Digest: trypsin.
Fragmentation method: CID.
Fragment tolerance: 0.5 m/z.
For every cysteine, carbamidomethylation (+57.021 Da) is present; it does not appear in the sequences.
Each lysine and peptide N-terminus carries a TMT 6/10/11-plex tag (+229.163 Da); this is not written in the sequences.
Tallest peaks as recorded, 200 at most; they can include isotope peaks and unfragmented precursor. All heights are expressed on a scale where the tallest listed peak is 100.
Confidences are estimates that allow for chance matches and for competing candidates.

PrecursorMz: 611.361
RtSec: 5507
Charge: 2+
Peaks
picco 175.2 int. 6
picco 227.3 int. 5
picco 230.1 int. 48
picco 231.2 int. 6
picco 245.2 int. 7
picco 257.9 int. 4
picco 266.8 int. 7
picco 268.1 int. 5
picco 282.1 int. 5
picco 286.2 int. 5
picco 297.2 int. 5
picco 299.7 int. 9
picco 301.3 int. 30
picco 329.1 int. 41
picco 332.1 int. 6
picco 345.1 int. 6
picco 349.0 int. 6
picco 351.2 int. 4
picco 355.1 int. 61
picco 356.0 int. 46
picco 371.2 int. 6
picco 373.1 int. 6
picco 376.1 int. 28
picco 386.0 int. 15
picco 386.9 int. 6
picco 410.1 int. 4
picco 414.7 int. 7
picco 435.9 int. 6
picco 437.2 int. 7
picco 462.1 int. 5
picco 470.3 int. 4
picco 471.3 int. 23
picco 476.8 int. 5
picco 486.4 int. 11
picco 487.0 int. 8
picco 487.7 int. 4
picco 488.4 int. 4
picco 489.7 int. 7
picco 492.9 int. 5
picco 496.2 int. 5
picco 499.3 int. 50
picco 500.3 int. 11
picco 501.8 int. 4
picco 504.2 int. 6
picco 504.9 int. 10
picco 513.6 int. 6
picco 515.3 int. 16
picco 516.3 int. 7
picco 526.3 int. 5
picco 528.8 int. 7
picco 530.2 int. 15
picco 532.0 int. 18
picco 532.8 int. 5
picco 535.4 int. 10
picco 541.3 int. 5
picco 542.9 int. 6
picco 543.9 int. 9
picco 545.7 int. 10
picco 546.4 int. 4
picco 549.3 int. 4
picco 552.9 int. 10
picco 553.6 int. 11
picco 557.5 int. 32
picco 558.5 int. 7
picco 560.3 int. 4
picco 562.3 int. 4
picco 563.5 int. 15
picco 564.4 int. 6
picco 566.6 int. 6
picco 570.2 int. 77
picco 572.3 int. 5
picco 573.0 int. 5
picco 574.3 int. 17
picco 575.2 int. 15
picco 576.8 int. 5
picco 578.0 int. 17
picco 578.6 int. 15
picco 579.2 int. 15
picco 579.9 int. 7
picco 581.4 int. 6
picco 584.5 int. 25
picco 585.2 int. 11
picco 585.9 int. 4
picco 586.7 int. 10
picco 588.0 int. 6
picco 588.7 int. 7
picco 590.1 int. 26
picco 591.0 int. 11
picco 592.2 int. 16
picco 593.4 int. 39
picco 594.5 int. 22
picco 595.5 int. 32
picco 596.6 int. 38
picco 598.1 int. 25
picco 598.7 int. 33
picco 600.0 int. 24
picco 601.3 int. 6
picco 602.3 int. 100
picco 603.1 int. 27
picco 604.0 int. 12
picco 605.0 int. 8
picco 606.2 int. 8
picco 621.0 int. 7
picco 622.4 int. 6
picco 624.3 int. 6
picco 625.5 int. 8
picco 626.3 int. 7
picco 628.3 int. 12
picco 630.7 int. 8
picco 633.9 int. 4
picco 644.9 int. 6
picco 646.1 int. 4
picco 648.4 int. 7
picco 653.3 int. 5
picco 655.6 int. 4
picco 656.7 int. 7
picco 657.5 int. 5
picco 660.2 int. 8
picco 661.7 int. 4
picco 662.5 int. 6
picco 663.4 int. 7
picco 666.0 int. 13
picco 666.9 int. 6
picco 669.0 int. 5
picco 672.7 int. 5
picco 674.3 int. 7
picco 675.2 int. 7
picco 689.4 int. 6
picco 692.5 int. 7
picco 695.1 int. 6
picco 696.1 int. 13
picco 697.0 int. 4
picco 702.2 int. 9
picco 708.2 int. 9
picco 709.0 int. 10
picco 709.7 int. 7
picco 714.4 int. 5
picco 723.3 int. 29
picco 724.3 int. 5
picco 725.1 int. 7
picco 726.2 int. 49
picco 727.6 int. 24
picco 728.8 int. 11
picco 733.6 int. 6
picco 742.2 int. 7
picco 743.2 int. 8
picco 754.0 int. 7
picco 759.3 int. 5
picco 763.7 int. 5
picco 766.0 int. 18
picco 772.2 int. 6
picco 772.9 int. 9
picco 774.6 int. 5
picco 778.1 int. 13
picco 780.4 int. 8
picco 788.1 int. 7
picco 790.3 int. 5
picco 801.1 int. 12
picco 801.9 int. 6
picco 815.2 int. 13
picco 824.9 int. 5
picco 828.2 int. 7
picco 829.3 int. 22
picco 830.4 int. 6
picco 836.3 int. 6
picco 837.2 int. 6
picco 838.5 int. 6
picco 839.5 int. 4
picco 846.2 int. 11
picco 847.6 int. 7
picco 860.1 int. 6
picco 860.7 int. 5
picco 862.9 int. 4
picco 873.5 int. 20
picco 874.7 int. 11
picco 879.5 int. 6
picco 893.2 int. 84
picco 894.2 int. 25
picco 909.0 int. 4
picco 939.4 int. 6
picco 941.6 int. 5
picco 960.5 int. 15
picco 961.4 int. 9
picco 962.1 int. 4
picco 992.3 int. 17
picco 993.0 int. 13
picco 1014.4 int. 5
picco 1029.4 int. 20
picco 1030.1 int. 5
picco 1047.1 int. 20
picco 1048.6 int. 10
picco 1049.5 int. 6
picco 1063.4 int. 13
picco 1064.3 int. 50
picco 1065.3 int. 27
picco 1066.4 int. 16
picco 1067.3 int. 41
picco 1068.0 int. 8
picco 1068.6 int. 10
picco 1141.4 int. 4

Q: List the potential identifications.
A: VGLVQFSSR - 99%

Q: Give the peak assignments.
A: y3 at 349.0; y4 at 496.2; y6 at 723.3; y7 at 836.3; y8 at 893.2; b1 at 329.1; b2 at 386.0; b3 at 499.3; b4 at 598.1; b5 at 726.2; b6 at 873.5; b7 at 960.5; y5-H2O at 606.2; b5-H2O at 708.2; b8-H2O at 1029.4; a3 at 471.3; prec-H2O++ at 602.3; b3 M+1 at 500.3; y6 M+1 at 724.3; b6 M+1 at 874.7; y8 M+1 at 894.2; b7 M+1 at 961.4

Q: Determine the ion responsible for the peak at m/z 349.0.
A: Assignment for m/z 349.0: y3, i.e. the last 3 residues (SSR), charge 1+.

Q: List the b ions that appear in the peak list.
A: b1, b2, b3, b4, b5, b6 and b7.